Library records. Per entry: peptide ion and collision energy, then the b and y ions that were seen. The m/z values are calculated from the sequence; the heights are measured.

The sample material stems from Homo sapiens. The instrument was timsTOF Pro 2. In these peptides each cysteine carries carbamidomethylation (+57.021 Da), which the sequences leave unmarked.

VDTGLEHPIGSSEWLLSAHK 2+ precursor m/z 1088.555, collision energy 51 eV
284.172	53	y2
442.241	28	y4
486.256	54	b5
555.325	74	y5
668.409	100	y6
752.357	60	b7
854.488	30	y7
962.494	69	b9
1070.563	44	y9
1106.548	39	b11
1424.753	67	y13

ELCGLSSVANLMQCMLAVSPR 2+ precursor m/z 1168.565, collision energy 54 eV
359.204	100	y3
529.309	87	y5
573.270	72	b5
660.302	53	b6
917.440	18	b9
933.464	72	y8
1305.648	46	y11

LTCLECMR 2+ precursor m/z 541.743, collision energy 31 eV
375.170	52	b3
466.190	73	y3
595.233	27	y4
708.317	52	y5
868.347	56	y6
969.395	100	y7